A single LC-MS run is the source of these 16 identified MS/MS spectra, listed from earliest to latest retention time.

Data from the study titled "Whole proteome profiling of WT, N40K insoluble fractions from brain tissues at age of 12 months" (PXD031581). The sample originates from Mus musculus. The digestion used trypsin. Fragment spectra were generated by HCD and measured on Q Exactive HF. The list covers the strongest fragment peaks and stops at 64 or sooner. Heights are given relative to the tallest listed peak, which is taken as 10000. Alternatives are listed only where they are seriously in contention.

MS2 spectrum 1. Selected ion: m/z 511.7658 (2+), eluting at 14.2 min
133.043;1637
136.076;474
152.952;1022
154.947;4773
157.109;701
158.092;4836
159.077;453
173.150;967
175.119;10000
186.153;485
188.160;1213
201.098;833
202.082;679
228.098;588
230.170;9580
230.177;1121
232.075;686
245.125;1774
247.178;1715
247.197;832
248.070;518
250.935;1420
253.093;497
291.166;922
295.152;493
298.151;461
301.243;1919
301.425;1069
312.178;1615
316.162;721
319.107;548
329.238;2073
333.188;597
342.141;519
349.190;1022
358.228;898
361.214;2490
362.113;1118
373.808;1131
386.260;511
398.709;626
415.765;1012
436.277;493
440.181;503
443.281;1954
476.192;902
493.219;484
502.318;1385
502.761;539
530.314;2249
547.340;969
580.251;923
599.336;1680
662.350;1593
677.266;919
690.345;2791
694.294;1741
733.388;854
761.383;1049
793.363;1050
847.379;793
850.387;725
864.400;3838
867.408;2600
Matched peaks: 175.119 y(1), 230.170 cleaved tag, 158.092 y(1)-NH3, 690.345 b(4), 530.314 b(3), 329.238 b(1), 443.281 b(2), 301.243 a(1), 245.125 y(2)-NH3, 694.294 y(6), 133.043 C(cam) immonium, 662.350 a(4), 502.318 a(3), 362.113 internal NSC[Carbamidomethyl], 761.383 b(5), 580.251 y(5), 677.266 y(6)-NH3, 476.192 y(4)-NH3, 733.388 a(5), 316.162 y(3)-NH3, 157.109 y(1)-H2O, 333.188 y(3), 319.107 internal SC[Carbamidomethyl]A, 502.761 precursor-H2O++, 493.219 y(4)
Candidates, best first:
  [TMT6plex]-VNSC[Carbamidomethyl]ASR (secure, 99%)
Modifications: a TMT 6/10/11-plex tag on the N-terminus and carbamidomethylation on C4
Elemental formula: C37[13C]4H72N13[15N]O14S
Mass error: -0.7 ppm
Bond coverage: 6 of 6
Species: Mus musculus
Observed mass: 1021.517 Da

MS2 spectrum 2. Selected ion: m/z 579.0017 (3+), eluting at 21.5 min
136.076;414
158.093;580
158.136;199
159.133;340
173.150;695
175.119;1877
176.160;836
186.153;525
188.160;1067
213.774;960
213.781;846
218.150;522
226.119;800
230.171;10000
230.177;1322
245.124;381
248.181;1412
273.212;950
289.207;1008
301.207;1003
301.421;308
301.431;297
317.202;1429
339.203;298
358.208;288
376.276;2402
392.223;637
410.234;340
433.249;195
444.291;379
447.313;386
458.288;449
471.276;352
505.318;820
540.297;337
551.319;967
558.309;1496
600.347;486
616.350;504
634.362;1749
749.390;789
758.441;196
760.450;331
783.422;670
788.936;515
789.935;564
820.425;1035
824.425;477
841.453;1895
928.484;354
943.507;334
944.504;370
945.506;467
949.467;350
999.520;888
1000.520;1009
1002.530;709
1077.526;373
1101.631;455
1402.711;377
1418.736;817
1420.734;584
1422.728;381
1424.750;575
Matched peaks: 230.171 cleaved tag, 376.276 y(1), 634.362 y(3), 820.425 y(5), 301.207 b(1), 551.319 b(6)++, 273.212 a(1), 505.318 y(2), 749.390 y(4), 616.350 y(3)-H2O, 1101.631 b(6), 458.288 b(4)++, 1077.526 y(7), 949.467 y(6)
Candidates, best first:
  [TMT6plex]-AK[TMT6plex]QEADEEK[TMT6plex] (secure, 99%)
Modifications: a TMT 6/10/11-plex tag on the N-terminus, a TMT 6/10/11-plex tag on K2 and a TMT 6/10/11-plex tag on K9
Elemental formula: C66[13C]12H130N15[15N]3O25
Mass error: +3.7 ppm
Bond coverage: 8 of 8
Species: Mus musculus
Observed mass: 1733.983 Da
Likely co-fragmented peptide: [TMT6plex]-SPGSPQLSR (2+, m/z 579.33): 175.119 y(1), 471.276 b(3), 558.309 b(4), 600.347 y(5), 783.422 b(6), 841.453 y(8)

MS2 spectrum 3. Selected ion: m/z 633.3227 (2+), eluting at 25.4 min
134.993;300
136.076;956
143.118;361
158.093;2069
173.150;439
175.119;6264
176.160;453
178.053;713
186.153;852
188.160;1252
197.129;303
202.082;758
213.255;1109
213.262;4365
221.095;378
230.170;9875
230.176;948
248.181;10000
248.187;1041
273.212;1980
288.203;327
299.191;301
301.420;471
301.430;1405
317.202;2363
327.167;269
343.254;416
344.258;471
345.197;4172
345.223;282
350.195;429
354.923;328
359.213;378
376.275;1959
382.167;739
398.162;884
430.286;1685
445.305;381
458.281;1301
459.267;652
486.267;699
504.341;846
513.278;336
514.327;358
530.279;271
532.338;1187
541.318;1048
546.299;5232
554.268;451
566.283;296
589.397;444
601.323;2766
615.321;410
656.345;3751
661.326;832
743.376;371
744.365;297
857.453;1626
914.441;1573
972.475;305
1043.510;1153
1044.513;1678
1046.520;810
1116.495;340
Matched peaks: 230.170 cleaved tag, 175.119 y(1), 546.299 y(5), 345.197 b(1), 656.345 b(4)-CH4SO, 601.323 precursor-CH4SO++, 317.202 a(1), 158.093 y(1)-NH3, 430.286 a(2), 857.453 y(8)-CH4SO, 914.441 b(7)-CH4SO, 458.281 b(2), 541.318 b(3)-CH4SO, 661.326 y(6), 459.267 y(4), 743.376 b(5)-CH4SO, 288.203 y(2), 744.365 y(7)-CH4SO, 345.223 y(3)
Candidates, best first:
  [TMT6plex]-DLM[Oxidation]DSNGIR (secure, 99%)
Modifications: a TMT 6/10/11-plex tag on the N-terminus and oxidation on M3
Elemental formula: C48[13C]4H89N14[15N]O19S
Mass error: +1.9 ppm
Bond coverage: 8 of 8
Species: Mus musculus
Observed mass: 1264.631 Da

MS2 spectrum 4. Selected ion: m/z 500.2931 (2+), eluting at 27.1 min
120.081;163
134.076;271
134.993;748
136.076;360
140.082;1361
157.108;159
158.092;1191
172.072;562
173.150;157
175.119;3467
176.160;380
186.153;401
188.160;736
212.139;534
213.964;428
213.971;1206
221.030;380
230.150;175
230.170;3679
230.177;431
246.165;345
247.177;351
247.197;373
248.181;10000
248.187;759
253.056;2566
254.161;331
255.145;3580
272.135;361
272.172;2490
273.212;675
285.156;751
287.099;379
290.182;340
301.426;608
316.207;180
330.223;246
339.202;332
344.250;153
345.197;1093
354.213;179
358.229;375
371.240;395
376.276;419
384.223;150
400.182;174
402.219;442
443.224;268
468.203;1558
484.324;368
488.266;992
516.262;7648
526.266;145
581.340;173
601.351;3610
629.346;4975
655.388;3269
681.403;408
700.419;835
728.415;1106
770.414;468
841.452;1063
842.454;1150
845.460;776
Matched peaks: 516.262 b(3), 629.346 b(4), 230.170 cleaved tag, 601.351 a(4), 255.145 y(2)-NH3, 175.119 y(1), 655.388 y(6), 272.172 y(2), 158.092 y(1)-NH3, 728.415 b(5), 345.197 b(1), 488.266 a(3), 700.419 a(5), 285.156 internal GNL, 172.072 internal GN, 402.219 b(2), 371.240 y(3), 484.324 y(4), 254.161 y(2)-H2O, 354.213 y(3)-NH3, 581.340 y(5)-NH3, 157.108 y(1)-H2O, 384.223 internal GNLV
Candidates, best first:
  [TMT6plex]-DGNLVPR (secure, 99%)
Modifications: a TMT 6/10/11-plex tag on the N-terminus
Elemental formula: C40[13C]4H75N12[15N]O13
Mass error: +0.5 ppm
Bond coverage: 6 of 6
Observed mass: 998.572 Da

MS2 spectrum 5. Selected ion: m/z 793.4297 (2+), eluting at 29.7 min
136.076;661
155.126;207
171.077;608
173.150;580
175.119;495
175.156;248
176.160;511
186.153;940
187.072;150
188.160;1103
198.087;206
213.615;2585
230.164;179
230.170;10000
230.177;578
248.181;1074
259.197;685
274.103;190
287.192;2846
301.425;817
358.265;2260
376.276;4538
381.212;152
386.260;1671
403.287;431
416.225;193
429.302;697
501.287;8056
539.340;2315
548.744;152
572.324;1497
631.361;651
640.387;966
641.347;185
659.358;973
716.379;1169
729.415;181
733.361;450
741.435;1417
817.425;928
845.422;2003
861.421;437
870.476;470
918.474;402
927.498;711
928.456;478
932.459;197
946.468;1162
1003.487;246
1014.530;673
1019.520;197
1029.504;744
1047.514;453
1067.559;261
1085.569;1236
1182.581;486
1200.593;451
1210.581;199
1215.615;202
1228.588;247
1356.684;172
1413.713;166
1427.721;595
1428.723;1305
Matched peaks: 230.170 cleaved tag, 501.287 b(3), 376.276 y(1), 287.192 b(1), 539.340 y(2), 358.265 a(2), 845.422 b(7), 386.260 b(2), 572.324 b(4), 741.435 y(4), 1085.569 y(8), 716.379 b(6), 946.468 b(8), 659.358 b(5), 640.387 y(3), 817.425 a(7), 1029.504 b(9)-H2O, 927.498 y(6), 259.197 a(1), 1014.530 y(7), 136.076 Y immonium, 631.361 a(5), 1182.581 y(9)-H2O, 928.456 b(8)-H2O, 870.476 y(5), 1047.514 b(9), 1200.593 y(9), 918.474 a(8), 1067.559 y(8)-H2O, 1210.581 b(10), 1019.520 a(9), 274.103 internal DAS, 641.347 b(5)-H2O, 187.072 internal DA
Candidates, best first:
  [TMT6plex]-GVDASGETTYK[TMT6plex] (secure, 99%)
Modifications: a TMT 6/10/11-plex tag on the N-terminus and a TMT 6/10/11-plex tag on K11
Elemental formula: C63[13C]8H114N14[15N]2O24
Mass error: +3.0 ppm
Bond coverage: 10 of 10
Species: Mus musculus
Observed mass: 1584.845 Da

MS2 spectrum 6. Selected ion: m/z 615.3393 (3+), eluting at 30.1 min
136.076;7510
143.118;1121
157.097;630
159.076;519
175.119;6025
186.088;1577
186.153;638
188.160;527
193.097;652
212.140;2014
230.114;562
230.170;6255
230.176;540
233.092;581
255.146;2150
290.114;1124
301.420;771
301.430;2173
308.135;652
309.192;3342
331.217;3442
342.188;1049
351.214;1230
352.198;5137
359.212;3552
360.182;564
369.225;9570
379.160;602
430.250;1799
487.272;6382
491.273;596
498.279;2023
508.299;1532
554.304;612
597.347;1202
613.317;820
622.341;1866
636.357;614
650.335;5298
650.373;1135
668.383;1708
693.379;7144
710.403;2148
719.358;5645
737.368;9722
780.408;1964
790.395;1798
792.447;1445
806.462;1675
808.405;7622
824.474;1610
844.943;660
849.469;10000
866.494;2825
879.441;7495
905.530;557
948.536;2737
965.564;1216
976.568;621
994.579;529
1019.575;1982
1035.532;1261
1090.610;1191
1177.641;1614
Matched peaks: 849.469 y(8)-NH3, 737.368 b(5), 369.225 y(3), 808.405 b(6), 136.076 Y immonium, 879.441 b(7), 693.379 y(6)-NH3, 487.272 b(3), 230.170 cleaved tag, 175.119 y(1), 719.358 b(5)-H2O, 650.335 b(4), 352.198 y(3)-NH3, 359.212 b(1), 331.217 a(1), 866.494 y(8), 948.536 y(9)-NH3, 255.146 y(2)-NH3, 710.403 y(6), 1019.575 y(10)-NH3, 780.408 a(6), 622.341 a(4), 430.250 b(2), 790.395 b(6)-H2O, 1177.641 y(12)-NH3, 186.088 internal GQ, 508.299 y(4)-NH3, 792.447 y(7)-NH3, 1035.532 b(9), 351.214 y(3)-H2O, 965.564 y(9), 1090.610 y(11)-NH3, 342.188 internal GQR, 157.097 internal VG, 636.357 y(5)-NH3, 379.160 internal AGYS, 230.114 internal SAA, 159.076 internal SA
Candidates, best first:
  [TMT6plex]-EAGYSAAVGVGQRPPR (secure, 99%)
Modifications: a TMT 6/10/11-plex tag on the N-terminus
Elemental formula: C77[13C]4H131N24[15N]O24
Mass error: +3.1 ppm
Bond coverage: 12 of 15
Species: Mus musculus
Observed mass: 1842.996 Da

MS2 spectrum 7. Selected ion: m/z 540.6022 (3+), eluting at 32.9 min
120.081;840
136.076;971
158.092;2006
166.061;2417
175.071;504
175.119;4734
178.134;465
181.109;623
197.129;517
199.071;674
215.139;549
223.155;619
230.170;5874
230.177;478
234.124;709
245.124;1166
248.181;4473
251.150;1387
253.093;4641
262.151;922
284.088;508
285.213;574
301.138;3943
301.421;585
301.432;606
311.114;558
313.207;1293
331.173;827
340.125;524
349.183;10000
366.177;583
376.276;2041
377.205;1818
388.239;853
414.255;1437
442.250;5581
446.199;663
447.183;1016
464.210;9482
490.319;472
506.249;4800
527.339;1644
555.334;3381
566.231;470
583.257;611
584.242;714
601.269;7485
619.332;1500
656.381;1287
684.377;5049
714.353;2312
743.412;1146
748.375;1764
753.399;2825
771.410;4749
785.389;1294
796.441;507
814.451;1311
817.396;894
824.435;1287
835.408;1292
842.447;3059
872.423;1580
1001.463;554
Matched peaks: 349.183 y(3), 464.210 y(4), 601.269 y(5), 230.170 cleaved tag, 442.250 b(2)-CH4SO, 684.377 b(4)-CH4SO, 506.249 b(2), 771.410 b(5)-CH4SO, 175.119 y(1), 253.093 internal HD, 301.138 y(5)++, 555.334 b(3)-CH4SO, 842.447 b(6)-CH4SO, 714.353 y(6), 158.092 y(1)-NH3, 377.205 b(1), 748.375 b(4), 872.423 y(8), 619.332 b(3), 251.150 internal LH, 785.389 y(7), 835.408 b(5), 245.124 y(2)-NH3, 447.183 y(4)-NH3, 262.151 y(2), 817.396 b(5)-H2O, 331.173 y(3)-H2O, 584.242 y(5)-NH3, 446.199 y(4)-H2O, 223.155 internal LH-CO, 583.257 y(5)-H2O, 366.177 internal LHD, 1001.463 y(9), 340.125 internal HDS, 175.071 internal SS
Candidates, best first:
  [TMT6plex]-M[Oxidation]ELESALHDSSR (secure, 99%)
Modifications: a TMT 6/10/11-plex tag on the N-terminus and oxidation on M1
Elemental formula: C63[13C]4H111N18[15N]O25S
Mass error: +1.5 ppm
Bond coverage: 11 of 11
Species: Mus musculus
Observed mass: 1618.785 Da

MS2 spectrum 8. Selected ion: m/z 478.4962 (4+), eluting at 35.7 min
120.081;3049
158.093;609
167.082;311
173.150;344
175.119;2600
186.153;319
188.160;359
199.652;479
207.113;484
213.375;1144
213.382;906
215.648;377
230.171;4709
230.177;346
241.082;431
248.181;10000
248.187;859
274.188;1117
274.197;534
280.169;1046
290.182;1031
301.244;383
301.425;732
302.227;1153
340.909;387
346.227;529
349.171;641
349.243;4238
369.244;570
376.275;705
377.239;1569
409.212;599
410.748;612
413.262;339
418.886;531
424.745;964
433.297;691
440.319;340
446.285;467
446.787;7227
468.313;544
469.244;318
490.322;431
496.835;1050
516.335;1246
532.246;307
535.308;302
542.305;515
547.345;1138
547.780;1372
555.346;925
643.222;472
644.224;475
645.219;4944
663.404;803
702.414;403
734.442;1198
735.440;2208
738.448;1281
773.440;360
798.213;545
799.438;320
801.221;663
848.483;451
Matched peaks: 230.171 cleaved tag, 120.081 F immonium, 175.119 y(1), 547.780 b(7)++, 274.188 y(2), 280.169 y(4)++, 424.745 b(5)++, 555.346 b(3)-NH3, 158.093 y(1)-NH3, 409.212 y(6)++, 468.313 b(2)-NH3, 542.305 y(4)-NH3, 848.483 b(5), 702.414 b(4)-NH3, 215.648 y(3)++, 413.262 y(3)-NH3, 532.246 y(8)++
Candidates, best first:
  [TMT6plex]-RVSFEMDEEERVR (secure, 99%)
Modifications: a TMT 6/10/11-plex tag on the N-terminus
Elemental formula: C77[13C]4H132N23[15N]O27S
Mass error: +2.0 ppm
Bond coverage: 6 of 12
Species: Mus musculus
Observed mass: 1909.956 Da

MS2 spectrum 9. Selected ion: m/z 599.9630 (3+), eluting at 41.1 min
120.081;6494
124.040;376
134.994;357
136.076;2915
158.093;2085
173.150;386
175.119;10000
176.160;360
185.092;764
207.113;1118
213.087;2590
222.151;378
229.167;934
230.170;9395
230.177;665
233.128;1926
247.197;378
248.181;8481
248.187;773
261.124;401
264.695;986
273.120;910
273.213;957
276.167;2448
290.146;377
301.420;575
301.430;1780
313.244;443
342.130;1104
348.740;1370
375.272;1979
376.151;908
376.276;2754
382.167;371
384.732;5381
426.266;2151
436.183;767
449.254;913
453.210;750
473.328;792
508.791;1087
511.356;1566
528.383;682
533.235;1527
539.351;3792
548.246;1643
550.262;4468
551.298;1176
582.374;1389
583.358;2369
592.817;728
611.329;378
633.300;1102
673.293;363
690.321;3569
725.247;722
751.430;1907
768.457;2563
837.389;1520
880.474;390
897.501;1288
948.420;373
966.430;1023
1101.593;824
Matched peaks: 175.119 y(1), 230.170 cleaved tag, 120.081 F immonium, 384.732 b(5)++, 550.262 y(4), 539.351 b(3)-NH3, 690.321 y(6)-CH4SO, 136.076 Y immonium, 213.087 internal PD, 768.457 b(5), 426.266 b(2)-NH3, 158.093 y(1)-NH3, 233.128 internal PY-CO, 751.430 b(5)-NH3, 533.235 y(4)-NH3, 837.389 y(7)-CH4SO, 897.501 b(6), 551.298 b(8)++, 342.130 internal PDE, 633.300 y(5)-CH4SO, 966.430 y(8)-CH4SO, 449.254 b(6)++, 273.120 y(2)-NH3, 376.151 internal PYD, 1101.593 b(8), 436.183 y(3)-NH3, 185.092 internal PD-CO, 453.210 y(3), 528.383 a(3), 261.124 internal PY, 880.474 b(6)-NH3, 222.151 b(2)++, 290.146 y(2)
Candidates, best first:
  [TMT6plex]-RGLPDEFGM[Oxidation]PYDR (secure, 99%)
Modifications: a TMT 6/10/11-plex tag on the N-terminus and oxidation on M9
Elemental formula: C76[13C]4H121N20[15N]O24S
Mass error: -2.6 ppm
Bond coverage: 8 of 12
Species: Mus musculus
Observed mass: 1796.867 Da

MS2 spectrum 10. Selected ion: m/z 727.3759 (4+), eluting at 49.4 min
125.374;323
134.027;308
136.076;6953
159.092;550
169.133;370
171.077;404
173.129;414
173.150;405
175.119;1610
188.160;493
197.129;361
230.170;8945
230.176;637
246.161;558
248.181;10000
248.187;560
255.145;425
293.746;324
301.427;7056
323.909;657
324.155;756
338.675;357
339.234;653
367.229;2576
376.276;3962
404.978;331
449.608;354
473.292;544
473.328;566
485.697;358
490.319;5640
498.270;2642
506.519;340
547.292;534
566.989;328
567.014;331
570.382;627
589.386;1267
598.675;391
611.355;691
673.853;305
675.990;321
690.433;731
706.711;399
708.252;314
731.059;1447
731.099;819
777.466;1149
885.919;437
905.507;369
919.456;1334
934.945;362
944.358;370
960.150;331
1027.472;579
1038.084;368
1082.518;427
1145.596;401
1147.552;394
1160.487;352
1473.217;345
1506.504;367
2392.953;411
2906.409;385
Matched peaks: 230.170 cleaved tag, 136.076 Y immonium, 490.319 y(2), 376.276 y(1), 498.270 b(2), 367.229 b(1), 589.386 y(3), 777.466 y(5), 324.155 internal PPE, 690.433 y(4), 611.355 b(3), 339.234 a(1), 1027.472 b(7), 473.292 y(2)-NH3, 885.919 b(13)++
Candidates, best first:
  [TMT6plex]-HMLGEDDYTRPPEPVYSTVNK[TMT6plex] (secure, 99%)
Modifications: a TMT 6/10/11-plex tag on the N-terminus and a TMT 6/10/11-plex tag on K21
Elemental formula: C123[13C]8H202N30[15N]2O40S
Mass error: +2.0 ppm
Bond coverage: 10 of 20
Species: Mus musculus
Observed mass: 2905.474 Da

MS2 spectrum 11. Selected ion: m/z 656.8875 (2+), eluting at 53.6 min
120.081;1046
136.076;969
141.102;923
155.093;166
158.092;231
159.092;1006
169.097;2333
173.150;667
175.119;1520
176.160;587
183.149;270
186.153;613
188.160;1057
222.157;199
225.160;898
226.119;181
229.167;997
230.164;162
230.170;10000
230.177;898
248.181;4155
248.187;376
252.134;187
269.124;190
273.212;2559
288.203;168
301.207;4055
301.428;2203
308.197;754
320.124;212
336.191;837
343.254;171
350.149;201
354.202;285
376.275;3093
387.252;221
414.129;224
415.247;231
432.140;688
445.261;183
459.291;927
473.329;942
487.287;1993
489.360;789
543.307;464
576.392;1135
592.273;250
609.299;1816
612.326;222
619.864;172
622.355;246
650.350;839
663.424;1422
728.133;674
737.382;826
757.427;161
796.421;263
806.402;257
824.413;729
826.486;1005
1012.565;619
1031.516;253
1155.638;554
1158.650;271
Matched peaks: 230.170 cleaved tag, 301.207 b(1), 376.275 y(1), 273.212 a(1), 487.287 b(2), 663.424 y(4), 576.392 y(3), 159.092 W immonium, 826.486 y(5), 136.076 Y immonium, 459.291 a(2), 650.350 b(3), 737.382 b(4), 489.360 y(2), 824.413 b(5), 1012.565 y(6), 796.421 a(5), 806.402 b(5)-H2O, 622.355 a(3)
Candidates, best first:
  [TMT6plex]-AWYSSIK[TMT6plex] (secure, 99%)
Modifications: a TMT 6/10/11-plex tag on the N-terminus and a TMT 6/10/11-plex tag on K7
Elemental formula: C57[13C]8H99N11[15N]2O15
Mass error: +0.9 ppm
Bond coverage: 6 of 6
Observed mass: 1311.760 Da

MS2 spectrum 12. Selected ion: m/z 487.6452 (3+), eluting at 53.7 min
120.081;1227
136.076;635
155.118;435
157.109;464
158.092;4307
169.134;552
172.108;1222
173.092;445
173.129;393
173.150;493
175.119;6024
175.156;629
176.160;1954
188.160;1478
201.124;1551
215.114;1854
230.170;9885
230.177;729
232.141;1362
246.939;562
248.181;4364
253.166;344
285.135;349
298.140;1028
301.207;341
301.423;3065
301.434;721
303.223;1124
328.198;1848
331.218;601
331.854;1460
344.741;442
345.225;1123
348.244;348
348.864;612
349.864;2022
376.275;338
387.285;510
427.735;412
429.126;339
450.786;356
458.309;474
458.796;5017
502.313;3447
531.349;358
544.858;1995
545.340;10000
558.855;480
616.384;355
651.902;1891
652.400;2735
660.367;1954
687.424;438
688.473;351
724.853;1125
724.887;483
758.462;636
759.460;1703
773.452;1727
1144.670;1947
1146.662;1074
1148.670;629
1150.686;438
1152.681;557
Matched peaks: 545.340 y(5), 230.170 cleaved tag, 175.119 y(1), 458.796 b(4)++, 158.092 y(1)-NH3, 502.313 b(5)++, 660.367 y(6), 215.114 y(2)-NH3, 328.198 y(3)-NH3, 773.452 y(7), 201.124 internal SL, 232.141 y(2), 303.223 a(1), 345.225 y(3), 331.218 b(1), 558.855 b(6)++, 458.309 y(4), 157.109 y(1)-H2O, 344.741 b(2)++, 173.129 internal SL-CO, 688.473 b(2)
Candidates, best first:
  [TMT6plex]-TK[TMT6plex]IDSLLGR (secure, 99%)
Modifications: a TMT 6/10/11-plex tag on the N-terminus and a TMT 6/10/11-plex tag on K2
Elemental formula: C59[13C]8H119N15[15N]2O18
Mass error: +0.7 ppm
Bond coverage: 8 of 8
Species: Mus musculus
Observed mass: 1459.914 Da

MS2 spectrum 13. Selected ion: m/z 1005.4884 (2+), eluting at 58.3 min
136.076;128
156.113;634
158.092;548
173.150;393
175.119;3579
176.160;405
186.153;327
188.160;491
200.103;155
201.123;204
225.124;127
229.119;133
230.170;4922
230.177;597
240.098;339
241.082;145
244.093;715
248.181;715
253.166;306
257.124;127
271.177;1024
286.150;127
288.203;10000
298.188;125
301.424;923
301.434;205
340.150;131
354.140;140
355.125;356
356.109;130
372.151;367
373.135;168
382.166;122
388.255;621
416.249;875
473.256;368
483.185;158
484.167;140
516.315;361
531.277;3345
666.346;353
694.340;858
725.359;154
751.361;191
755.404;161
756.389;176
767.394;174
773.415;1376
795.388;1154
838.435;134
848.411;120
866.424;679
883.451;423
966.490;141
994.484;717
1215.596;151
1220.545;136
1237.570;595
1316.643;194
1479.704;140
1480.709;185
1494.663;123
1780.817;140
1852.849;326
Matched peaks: 288.203 y(2), 230.170 cleaved tag, 175.119 y(1), 531.277 b(2), 773.415 y(6), 795.388 b(4), 271.177 y(2)-NH3, 416.249 b(1), 694.340 b(3), 994.484 b(6), 244.093 internal QD, 866.424 b(5), 388.255 a(1), 1237.570 b(8), 158.092 y(1)-NH3, 372.151 internal QQD, 516.315 y(4), 355.125 internal DQE-H2O, 666.346 a(3), 201.123 internal LD-CO, 1316.643 y(11), 1480.709 y(12) 13C, 756.389 y(6)-NH3, 767.394 a(4), 373.135 internal DQE, 755.404 y(6)-H2O, 200.103 internal AQ, 1215.596 y(10), 966.490 a(6), 1479.704 y(12), 1220.545 b(8)-NH3, 838.435 a(5), 229.119 internal LD, 136.076 Y immonium, 257.124 internal QQ, 1494.663 b(10), 848.411 b(5)-H2O
Candidates, best first:
  [TMT6plex]-WDYTAQQDQELDIR (probable, 90%)
Modifications: a TMT 6/10/11-plex tag on the N-terminus
Elemental formula: C85[13C]4H133N22[15N]O30
Mass error: -3.5 ppm
Bond coverage: 10 of 13
Species: Mus musculus
Observed mass: 2008.962 Da

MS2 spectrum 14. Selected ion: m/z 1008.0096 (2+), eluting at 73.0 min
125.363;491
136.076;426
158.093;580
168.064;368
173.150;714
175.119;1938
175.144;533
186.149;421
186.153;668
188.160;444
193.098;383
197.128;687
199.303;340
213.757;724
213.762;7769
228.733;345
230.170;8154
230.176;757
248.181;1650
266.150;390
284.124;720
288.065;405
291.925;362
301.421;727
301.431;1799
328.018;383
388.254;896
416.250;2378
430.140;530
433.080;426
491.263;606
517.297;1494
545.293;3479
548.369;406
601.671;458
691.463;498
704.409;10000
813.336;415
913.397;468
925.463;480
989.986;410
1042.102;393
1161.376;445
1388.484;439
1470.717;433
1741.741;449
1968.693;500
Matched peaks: 704.409 y(6), 230.170 cleaved tag, 545.293 b(2), 416.250 b(1), 175.119 y(1), 517.297 a(2), 388.254 a(1), 284.124 internal PAD, 491.263 y(4)-NH3, 158.093 y(1)-NH3, 925.463 b(6), 1470.717 y(14), 136.076 Y immonium, 266.150 internal PPA
Candidates, best first:
  [TMT6plex]-WEPPADAAEDPVLGYR (probable, 90%)
Modifications: a TMT 6/10/11-plex tag on the N-terminus
Elemental formula: C89[13C]4H136N21[15N]O28
Mass error: +2.4 ppm
Bond coverage: 5 of 15
Species: Mus musculus
Observed mass: 2014.005 Da

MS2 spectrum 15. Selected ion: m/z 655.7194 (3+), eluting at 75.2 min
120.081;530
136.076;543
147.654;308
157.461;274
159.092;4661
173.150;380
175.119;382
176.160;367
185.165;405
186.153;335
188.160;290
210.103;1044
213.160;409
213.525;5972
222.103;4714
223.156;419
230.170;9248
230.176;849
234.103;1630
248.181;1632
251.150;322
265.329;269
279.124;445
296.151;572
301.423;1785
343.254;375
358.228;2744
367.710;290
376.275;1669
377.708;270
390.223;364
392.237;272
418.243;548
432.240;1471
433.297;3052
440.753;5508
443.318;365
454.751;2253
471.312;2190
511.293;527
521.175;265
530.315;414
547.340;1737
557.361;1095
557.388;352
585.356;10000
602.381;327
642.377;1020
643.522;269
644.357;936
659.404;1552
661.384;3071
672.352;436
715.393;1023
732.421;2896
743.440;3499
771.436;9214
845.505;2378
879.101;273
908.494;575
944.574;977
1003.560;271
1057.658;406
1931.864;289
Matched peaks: 585.356 b(3), 230.170 cleaved tag, 771.436 b(4), 159.092 W immonium, 743.440 a(4), 661.384 y(4), 433.297 y(2), 732.421 y(5), 358.228 b(1), 845.505 y(6), 454.751 b(5)++, 471.312 b(2), 547.340 y(3), 376.275 y(1), 557.361 a(3), 715.393 y(5)-NH3, 944.574 y(7), 644.357 y(4)-NH3, 908.494 b(5), 511.293 b(6)++, 223.156 internal HL-CO, 530.315 y(3)-NH3, 213.160 internal LV, 1057.658 y(8), 185.165 internal LV-CO, 443.318 a(2), 251.150 internal HL, 1003.560 b(6)-H2O
Candidates, best first:
  [TMT6plex]-QINWHLVLANNGK[TMT6plex] (secure, 99%)
Modifications: a TMT 6/10/11-plex tag on the N-terminus and a TMT 6/10/11-plex tag on K13
Elemental formula: C84[13C]8H147N23[15N]2O22
Mass error: +0.1 ppm
Bond coverage: 12 of 12
Species: Mus musculus
Observed mass: 1964.136 Da

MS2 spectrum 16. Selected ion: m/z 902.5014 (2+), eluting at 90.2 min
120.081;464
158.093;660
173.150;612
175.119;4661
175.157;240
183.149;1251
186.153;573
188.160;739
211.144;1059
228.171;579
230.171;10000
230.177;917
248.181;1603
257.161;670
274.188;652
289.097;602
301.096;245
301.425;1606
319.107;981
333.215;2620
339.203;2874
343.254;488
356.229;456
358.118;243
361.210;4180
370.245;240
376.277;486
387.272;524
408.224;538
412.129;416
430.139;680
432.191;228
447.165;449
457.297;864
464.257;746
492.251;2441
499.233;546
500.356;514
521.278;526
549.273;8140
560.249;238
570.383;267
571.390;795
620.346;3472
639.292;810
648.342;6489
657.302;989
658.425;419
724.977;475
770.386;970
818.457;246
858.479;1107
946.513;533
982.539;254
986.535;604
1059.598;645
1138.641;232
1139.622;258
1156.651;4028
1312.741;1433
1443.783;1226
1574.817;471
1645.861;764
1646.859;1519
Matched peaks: 230.171 cleaved tag, 549.273 b(3), 648.342 b(4), 175.119 y(1), 361.210 b(1), 1156.651 y(10), 620.346 a(4), 339.203 internal PLQ, 333.215 a(1), 492.251 b(2), 1312.741 y(12), 183.149 internal PL-CO, 1443.783 y(13), 858.479 b(6), 211.144 internal PL, 657.302 internal PLQC[Carbamidomethyl]SA, 319.107 internal C[Carbamidomethyl]SA, 571.390 y(5), 464.257 a(2), 257.161 y(2)-NH3, 158.093 y(1)-NH3, 274.188 y(2), 1059.598 y(9), 986.535 b(7), 289.097 internal QC[Carbamidomethyl], 499.233 internal PLQC[Carbamidomethyl], 946.513 y(8), 521.278 a(3), 387.272 y(3), 500.356 y(4), 447.165 internal QC[Carbamidomethyl]SA, 658.425 y(6), 1139.622 y(10)-NH3, 818.457 y(7), 301.096 internal C[Carbamidomethyl]SA-H2O, 370.245 y(3)-NH3, 1138.641 y(10)-H2O, 432.191 internal C[Carbamidomethyl]SAL
Candidates, best first:
  [TMT6plex]-MMGVPLQC[Carbamidomethyl]SALLVR (secure, 99%)
Modifications: a TMT 6/10/11-plex tag on the N-terminus and carbamidomethylation on C8
Elemental formula: C75[13C]4H139N20[15N]O20S3
Mass error: +6.1 ppm
Bond coverage: 13 of 13
Species: Mus musculus
Observed mass: 1802.988 Da